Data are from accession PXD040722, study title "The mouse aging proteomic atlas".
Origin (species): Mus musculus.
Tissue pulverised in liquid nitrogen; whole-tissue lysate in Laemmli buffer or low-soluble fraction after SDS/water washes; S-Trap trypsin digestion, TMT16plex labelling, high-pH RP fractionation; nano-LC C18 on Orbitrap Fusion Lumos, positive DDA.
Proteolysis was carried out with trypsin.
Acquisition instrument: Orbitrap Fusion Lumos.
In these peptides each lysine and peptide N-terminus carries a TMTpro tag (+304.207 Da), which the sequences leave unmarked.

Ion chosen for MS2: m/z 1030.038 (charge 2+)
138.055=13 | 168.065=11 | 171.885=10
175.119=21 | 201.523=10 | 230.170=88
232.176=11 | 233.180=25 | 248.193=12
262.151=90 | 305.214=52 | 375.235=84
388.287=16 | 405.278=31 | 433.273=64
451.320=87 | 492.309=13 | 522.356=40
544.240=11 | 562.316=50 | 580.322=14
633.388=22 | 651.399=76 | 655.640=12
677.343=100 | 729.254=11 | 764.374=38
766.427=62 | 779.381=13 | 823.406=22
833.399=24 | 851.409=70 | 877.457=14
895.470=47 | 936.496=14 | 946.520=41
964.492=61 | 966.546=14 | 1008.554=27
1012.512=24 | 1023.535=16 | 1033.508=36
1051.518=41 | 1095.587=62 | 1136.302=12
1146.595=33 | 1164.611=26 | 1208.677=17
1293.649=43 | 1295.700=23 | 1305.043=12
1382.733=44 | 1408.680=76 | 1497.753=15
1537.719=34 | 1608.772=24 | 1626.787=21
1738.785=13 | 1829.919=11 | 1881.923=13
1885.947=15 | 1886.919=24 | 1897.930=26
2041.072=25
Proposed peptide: QEDSSLSLEDEAK - secure
Modifications: only the fixed ones | Share of listed intensity explained: 65% | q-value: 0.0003 | From protein: Upstream-binding protein 1 (Ubp1, Q811S7) | Location: 48-60 | Species: Mus musculus
Interpreted peaks: 305.214 (cleaved tag), 405.278 (a1), 433.273 (b1), 451.320 (y1), 522.356 (y2), 562.316 (b2), 633.388 (y3-H2O), 651.399 (y3), 677.343 (b3), 764.374 (b4), 766.427 (y4), 823.406 (a5), 833.399 (b5-H2O), 851.409 (b5), 877.457 (y5-H2O), 895.470 (y5), 936.496 (a6), 964.492 (b6), 1008.554 (y6), 1023.535 (a7), 1033.508 (b7-H2O), 1051.518 (b7), 1095.587 (y7), 1146.595 (b8-H2O), 1164.611 (b8), 1208.677 (y8), 1293.649 (b9), 1295.700 (y9), 1382.733 (y10), 1408.680 (b10), 1497.753 (y11), 1537.719 (b11)